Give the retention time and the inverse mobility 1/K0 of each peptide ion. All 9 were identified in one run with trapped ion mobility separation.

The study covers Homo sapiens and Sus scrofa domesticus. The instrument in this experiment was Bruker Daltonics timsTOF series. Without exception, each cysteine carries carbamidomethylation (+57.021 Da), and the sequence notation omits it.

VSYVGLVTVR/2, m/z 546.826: 35.4 min, 1/K0 0.862
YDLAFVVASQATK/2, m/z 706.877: 43.4 min, 1/K0 0.944
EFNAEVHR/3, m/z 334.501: 11.4 min, 1/K0 0.659
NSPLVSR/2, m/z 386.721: 8.1 min, 1/K0 0.724
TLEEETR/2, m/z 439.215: 5.3 min, 1/K0 0.781
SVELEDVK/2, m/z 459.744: 17.5 min, 1/K0 0.770
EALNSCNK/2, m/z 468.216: 2.6 min, 1/K0 0.778
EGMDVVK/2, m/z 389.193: 11.6 min, 1/K0 0.713
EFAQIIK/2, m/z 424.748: 25.3 min, 1/K0 0.746